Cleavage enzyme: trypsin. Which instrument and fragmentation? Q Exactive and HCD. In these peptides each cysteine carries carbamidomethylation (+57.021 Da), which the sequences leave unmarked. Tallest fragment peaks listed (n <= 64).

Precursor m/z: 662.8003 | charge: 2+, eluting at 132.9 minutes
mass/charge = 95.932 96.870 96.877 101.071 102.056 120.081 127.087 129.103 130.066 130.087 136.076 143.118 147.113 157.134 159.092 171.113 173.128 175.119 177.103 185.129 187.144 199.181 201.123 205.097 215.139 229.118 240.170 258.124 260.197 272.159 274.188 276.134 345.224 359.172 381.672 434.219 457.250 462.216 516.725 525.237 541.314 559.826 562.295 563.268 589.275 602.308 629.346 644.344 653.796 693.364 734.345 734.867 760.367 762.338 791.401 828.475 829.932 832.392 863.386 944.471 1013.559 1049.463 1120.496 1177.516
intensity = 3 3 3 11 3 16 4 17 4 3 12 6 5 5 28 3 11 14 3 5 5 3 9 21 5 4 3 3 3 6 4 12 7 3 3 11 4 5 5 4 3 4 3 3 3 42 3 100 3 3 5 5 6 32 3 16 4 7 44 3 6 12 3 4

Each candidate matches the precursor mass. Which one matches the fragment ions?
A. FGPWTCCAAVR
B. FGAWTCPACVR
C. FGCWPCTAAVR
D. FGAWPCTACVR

B. Matching the b and y ions to the spectrum gives 7 for A, 14 for B, 7 for C and 12 for D.

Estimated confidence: 99%
Ions assigned: 863.386 -> y7+; 602.308 -> y5+; 762.338 -> y6+; 159.092 -> Imm-W; 205.097 -> b2+; 120.081 -> Imm-F; 175.119 -> y1+; 276.134 -> b3+; 1049.463 -> y8+; 434.219 -> y3+; 516.725 -> y8-NH3++; 462.216 -> b4+; 525.237 -> y8++; 1177.516 -> y10+; 274.188 -> y2+; 381.672 -> y6++; 1120.496 -> y9+; 258.124 -> b3-H2O+; 177.103 -> a2+; 359.172 -> AWT internal; 653.796 -> precursor-H2O++